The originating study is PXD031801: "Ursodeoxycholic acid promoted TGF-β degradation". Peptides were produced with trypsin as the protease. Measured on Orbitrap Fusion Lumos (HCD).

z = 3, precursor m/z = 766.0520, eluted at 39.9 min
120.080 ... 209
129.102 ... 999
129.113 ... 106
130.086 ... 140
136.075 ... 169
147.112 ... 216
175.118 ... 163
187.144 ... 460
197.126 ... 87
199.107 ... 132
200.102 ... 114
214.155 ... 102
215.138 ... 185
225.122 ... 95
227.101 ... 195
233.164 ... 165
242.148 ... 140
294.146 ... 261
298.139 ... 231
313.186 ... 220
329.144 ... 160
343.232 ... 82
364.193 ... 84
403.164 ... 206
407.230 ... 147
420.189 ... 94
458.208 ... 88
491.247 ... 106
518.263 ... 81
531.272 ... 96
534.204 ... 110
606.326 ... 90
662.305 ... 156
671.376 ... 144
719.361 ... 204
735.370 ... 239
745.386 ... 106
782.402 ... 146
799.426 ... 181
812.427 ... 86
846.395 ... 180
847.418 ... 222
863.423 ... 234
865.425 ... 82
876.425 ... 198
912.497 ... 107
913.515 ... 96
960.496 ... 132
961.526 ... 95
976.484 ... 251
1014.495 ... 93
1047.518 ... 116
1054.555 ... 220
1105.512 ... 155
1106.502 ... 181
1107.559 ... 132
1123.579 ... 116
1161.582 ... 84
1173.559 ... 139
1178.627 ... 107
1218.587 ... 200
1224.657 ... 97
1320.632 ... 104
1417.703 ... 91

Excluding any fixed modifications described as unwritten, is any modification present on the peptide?
The answer is yes: oxidation on M7 and oxidation on M19.

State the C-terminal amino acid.
Lysine, symbol K.

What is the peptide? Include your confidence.
TLKPGTM(ox)MPEAFLQEAQIM(ox)K 0.95

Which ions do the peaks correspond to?
y1-H2O+: 129.102
a2+: 187.144
y2+: 294.146
y6+: 735.370
y7+: 863.423
internal PEA: 298.139
internal AQI: 313.186
y1+: 147.112
immonium F: 120.080
internal PGTM(ox): 403.164
b8+: 876.425
b2+: 215.138
y7-CH4SO+: 799.426
y7-NH3+: 846.395
internal QEA: 329.144
y3+: 407.230
y1-NH3+: 130.086
b11+: 1173.559
y9+: 1123.579
internal PGTM(ox)M: 534.204
b7+: 745.386
b12+: 1320.632
y5+: 606.326
b2-H2O+: 197.126
b8-CH4SO+: 812.427
b7-H2O++: 364.193
b3+: 343.232
y4-NH3+: 518.263

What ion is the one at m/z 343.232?
The ion b3+ gives the peak at m/z 343.232; it corresponds to the first 3 residues (TLK), charge 1+.

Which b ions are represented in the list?
b2, b3, b7, b8, b11 and b12.

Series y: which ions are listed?
y1, y2, y3, y5, y6, y7 and y9.